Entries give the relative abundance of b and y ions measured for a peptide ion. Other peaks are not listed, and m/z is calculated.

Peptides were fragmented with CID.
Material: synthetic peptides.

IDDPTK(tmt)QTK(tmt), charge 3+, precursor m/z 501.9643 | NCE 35
(450.255 999) "b6++"
(605.382 539) "y3"
(580.874 370) "y6++"
(477.323 360) "y2"
(376.276 330) "y1"
(514.285 320) "b7++"
(441.198 280) "b4"
(564.809 270) "b8++"
(481.824 150) "y4++"
(638.387 150) "y7++"
(344.145 140) "b3"
(695.901 70) "y8++"
(229.118 60) "b2"
(532.347 60) "y5++"
(303.195 40) "y3++"
(542.246 40) "b5"
(899.504 30) "b6"
(188.642 20) "y1++"

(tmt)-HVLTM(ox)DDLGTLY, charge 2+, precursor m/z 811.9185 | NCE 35
(664.840 999) "b10++"
(614.316 482) "b9++"
(721.382 448) "b11++"
(529.263 413) "b7++"
(579.382 379) "b3"
(585.805 379) "b8++"
(1170.603 207) "b8"
(1057.519 172) "b7"
(680.429 138) "b4"
(1227.624 103) "b9"
(466.298 69) "b2"
(942.492 69) "b6"
(1328.672 69) "b10"
(367.229 34) "b1"
(566.318 34) "y5"
(681.345 34) "y6"
(827.465 34) "b5"
(943.408 34) "y8"

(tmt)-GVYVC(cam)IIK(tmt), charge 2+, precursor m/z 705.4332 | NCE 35
(762.474 999) "y4"
(376.276 799) "y1"
(549.323 769) "b3"
(1024.606 749) "y6"
(648.392 639) "b4"
(861.543 549) "y5"
(386.260 529) "b2"
(489.360 529) "y2"
(1034.591 529) "b7"
(921.507 519) "b6"
(808.422 450) "b5"
(602.444 350) "y3"
(287.192 270) "b1"
(1123.675 110) "y7"
(431.275 10) "y5++"
(562.341 10) "y7++"

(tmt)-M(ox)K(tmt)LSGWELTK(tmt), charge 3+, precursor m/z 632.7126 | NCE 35
(653.865 999) "b7++"
(590.407 969) "y3"
(477.323 719) "y2"
(760.466 500) "y9++"
(719.450 470) "y4"
(589.344 420) "b6++"
(710.407 410) "b8++"
(376.276 360) "y1"
(467.793 250) "b4++"
(496.304 240) "b5++"
(962.551 240) "y6"
(424.277 160) "b3++"
(905.529 140) "y5"
(1049.583 130) "y7"
(367.735 70) "b2++"
(377.206 70) "b1"
(1162.667 50) "y8"
(581.837 30) "y8++"
(847.548 20) "b3"
(991.601 20) "b5"
(1177.680 20) "b6"
(453.268 10) "y5++"
(734.464 10) "b2"
(934.580 10) "b4"

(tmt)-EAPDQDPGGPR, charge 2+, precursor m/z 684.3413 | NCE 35
(483.267 999) "y5"
(885.415 899) "b6"
(642.330 130) "b4"
(726.353 70) "y7"
(430.250 50) "b2"
(359.213 40) "b1"
(938.433 30) "y9"
(1009.470 20) "y10"

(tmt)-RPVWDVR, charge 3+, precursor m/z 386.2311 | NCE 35
(442.253 999) "b5++"
(274.187 330) "y2"
(491.787 60) "b6++"
(575.294 60) "y4"
(175.119 50) "y1"
(193.639 20) "b1++"
(389.214 10) "y3"
(771.415 10) "y6"

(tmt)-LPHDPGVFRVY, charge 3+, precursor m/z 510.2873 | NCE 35
(346.700 999) "b4++"
(419.235 529) "y7++"
(837.462 360) "y7"
(692.393 300) "b4"
(289.187 170) "b3++"
(584.319 100) "y4"
(440.307 90) "b2"
(343.254 80) "b1"
(577.366 70) "b3"
(740.409 70) "y6"
(423.737 50) "b6++"
(473.271 50) "b7++"
(476.748 50) "y8++"
(683.388 40) "y5"
(952.489 30) "y8"
(395.226 20) "b5++"
(674.390 20) "b10++"
(437.251 10) "y3"

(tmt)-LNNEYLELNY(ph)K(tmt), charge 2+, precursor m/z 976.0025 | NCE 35
(863.446 999) "b5"
(1105.573 999) "b7"
(846.432 939) "y4"
(700.383 739) "b4"
(1251.622 659) "y7"
(1088.559 619) "y6"
(733.348 509) "y3"
(1218.657 440) "b8"
(376.276 310) "y1"
(571.340 250) "b3"
(1608.751 250) "y10"
(619.305 230) "y2"
(1332.700 230) "b9"
(457.297 200) "b2"
(1494.708 180) "y9"
(1575.729 180) "b10"
(343.254 150) "b1"
(1380.665 80) "y8"
(544.783 20) "y6++"
(690.836 20) "y8++"
(804.879 20) "y10++"
(976.530 20) "b6"
(626.315 10) "y7++"

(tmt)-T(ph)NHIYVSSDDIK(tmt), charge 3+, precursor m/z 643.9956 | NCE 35
(519.255 999) "b6++"
(469.720 779) "b5++"
(721.314 769) "b10++"
(893.478 769) "y6"
(376.276 589) "y1"
(777.856 460) "b11++"
(331.647 390) "b3++"
(663.800 390) "b9++"
(489.360 370) "y2"
(806.446 370) "y5"
(388.189 360) "b4++"
(604.387 340) "y3"
(719.414 320) "y4"
(992.546 280) "y7"
(775.370 190) "b4"
(1155.609 160) "y8"
(662.286 140) "b3"
(562.771 130) "b7++"
(606.287 120) "b8++"
(634.850 120) "y9++"
(760.401 80) "y11++"
(938.433 60) "b5"
(496.777 50) "y7++"
(578.308 50) "y8++"
(411.184 40) "b1"
(447.243 30) "y6++"
(525.227 30) "b2"
(1037.502 30) "b6"
(703.380 20) "y10++"

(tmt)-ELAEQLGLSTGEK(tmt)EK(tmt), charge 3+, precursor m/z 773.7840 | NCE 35
(1083.625 999) "b8"
(981.070 632) "y14++"
(672.377 550) "b4"
(972.538 489) "b14++"
(376.276 408) "y1"
(800.435 367) "b5"
(703.916 347) "y9++"
(924.528 347) "y13++"
(760.458 306) "y10++"
(970.541 306) "b7"
(618.864 285) "y7++"
(472.297 265) "b2"
(359.213 245) "b1"
(913.519 245) "b6"
(543.334 224) "b3"
(675.406 224) "y8++"
(431.792 204) "y3++"
(505.318 204) "y2"
(824.488 204) "y11++"
(1048.640 204) "y5"
(575.348 184) "y6++"
(908.017 184) "b13++"
(889.009 163) "y12++"
(524.824 122) "y5++"
(862.576 122) "y3"
(1149.688 122) "y6"
(1170.657 122) "b9"
(1236.720 122) "y7"
(1406.826 82) "y9"
(496.313 61) "y4++"
(991.619 41) "y4"
(1457.769 41) "b12"
(1519.910 41) "y10"
(1271.704 20) "b10"
(1349.804 20) "y8"

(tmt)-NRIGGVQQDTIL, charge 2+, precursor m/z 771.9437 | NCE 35
(599.331 999) "b9++"
(600.341 490) "y11++"
(649.854 430) "b10++"
(706.396 230) "b11++"
(670.420 70) "b4"
(541.817 50) "b8++"
(477.788 40) "b7++"
(826.510 40) "b6"
(954.568 40) "b7"
(500.314 30) "b2"
(1197.654 30) "b9"
(1298.701 30) "b10"
(613.398 20) "b3"
(727.441 20) "b5"
(1082.627 20) "b8"
(344.213 10) "b1"
(717.378 10) "y6"
(1043.573 10) "y10"
(1199.674 10) "y11"